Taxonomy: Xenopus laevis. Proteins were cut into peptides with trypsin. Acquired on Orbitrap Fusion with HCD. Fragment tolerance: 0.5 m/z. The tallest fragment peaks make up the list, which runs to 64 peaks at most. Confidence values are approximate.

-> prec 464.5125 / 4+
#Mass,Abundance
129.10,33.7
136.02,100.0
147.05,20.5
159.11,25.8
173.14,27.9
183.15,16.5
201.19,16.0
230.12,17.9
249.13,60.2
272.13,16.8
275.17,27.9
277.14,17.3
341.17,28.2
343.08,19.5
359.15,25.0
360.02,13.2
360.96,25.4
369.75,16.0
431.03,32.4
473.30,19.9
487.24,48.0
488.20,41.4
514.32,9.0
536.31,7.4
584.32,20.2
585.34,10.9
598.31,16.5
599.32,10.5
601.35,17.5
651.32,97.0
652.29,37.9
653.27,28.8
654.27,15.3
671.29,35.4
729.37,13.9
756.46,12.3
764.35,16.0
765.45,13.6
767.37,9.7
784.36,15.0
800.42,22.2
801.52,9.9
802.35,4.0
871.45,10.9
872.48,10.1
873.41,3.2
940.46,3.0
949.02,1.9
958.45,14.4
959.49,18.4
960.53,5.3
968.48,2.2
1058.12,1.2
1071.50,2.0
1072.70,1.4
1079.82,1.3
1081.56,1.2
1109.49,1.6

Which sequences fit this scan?
VREAQSLISAAIEPDKK
Certainty: 99%

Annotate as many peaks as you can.
147.05: y1+; 275.17: y2+; 487.24: y4+; 729.37: y6+; 800.42: y7+; 871.45: y8+; 958.45: y9+; 1071.50: y10+; 536.31: y10++; 584.32: b5+; 671.29: b6+; 784.36: b7+; 598.31: y5-H2O+; 940.46: y9-H2O+; 767.37: b7-NH3+; 801.52: y7+ isotope

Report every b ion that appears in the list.
b5, b6 and b7.

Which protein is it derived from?
RRM domain-containing protein (XELAEV_18022953mg, A0A974HP86), residues 199 to 215 (other genes whose proteins hold it: 2).